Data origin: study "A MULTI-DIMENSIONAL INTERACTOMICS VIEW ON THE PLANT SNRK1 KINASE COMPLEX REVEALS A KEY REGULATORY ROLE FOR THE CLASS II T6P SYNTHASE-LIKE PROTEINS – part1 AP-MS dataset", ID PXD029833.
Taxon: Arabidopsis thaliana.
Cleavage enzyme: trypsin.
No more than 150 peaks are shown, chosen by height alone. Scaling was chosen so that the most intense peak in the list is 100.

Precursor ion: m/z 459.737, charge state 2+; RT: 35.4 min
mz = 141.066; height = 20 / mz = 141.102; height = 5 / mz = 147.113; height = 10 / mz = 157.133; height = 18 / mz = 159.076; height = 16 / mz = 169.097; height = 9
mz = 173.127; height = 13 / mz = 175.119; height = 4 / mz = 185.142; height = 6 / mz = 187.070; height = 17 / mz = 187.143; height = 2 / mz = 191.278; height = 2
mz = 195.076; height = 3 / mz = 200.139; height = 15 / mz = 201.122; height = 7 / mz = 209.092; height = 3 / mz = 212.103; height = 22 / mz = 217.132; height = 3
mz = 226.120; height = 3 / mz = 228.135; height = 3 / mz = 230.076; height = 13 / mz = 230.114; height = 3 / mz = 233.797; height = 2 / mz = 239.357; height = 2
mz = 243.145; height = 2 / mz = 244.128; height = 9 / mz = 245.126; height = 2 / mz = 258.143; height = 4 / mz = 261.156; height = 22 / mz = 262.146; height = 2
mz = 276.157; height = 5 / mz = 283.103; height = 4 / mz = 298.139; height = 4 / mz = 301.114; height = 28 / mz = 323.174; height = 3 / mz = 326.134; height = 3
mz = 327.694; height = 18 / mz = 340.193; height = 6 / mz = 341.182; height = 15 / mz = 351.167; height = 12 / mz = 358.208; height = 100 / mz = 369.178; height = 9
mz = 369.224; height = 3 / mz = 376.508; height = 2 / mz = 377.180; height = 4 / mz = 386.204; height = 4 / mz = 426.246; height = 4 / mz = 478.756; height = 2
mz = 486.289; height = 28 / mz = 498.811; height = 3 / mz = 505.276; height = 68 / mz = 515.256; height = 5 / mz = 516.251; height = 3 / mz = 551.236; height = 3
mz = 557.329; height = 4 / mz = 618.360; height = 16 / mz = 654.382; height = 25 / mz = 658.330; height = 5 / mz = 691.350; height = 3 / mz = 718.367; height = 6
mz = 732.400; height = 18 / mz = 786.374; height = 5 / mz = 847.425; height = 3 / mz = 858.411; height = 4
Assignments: y1 = 147.113, y2 = 261.156, y3 = 358.208, y4 = 505.276, y5 = 618.360, y6 = 732.400, y7 = 847.425, b2 = 187.070, b3 = 301.114, y2-H2O = 243.145, y2-NH3 = 244.128, y3-NH3 = 341.182, b3-H2O = 283.103, a2 = 159.076, int NI-CO = 200.139, int PN = 212.103, int FP-CO = 217.132, int NI = 228.135, int DN = 230.076, int FP = 245.126
Top candidate: ADNIFPNK
Estimated probability: 99%
Lower-ranked matches: none
Modifications: none
Intensity explained: 58%
Backbone bonds with an ion: 7 of 7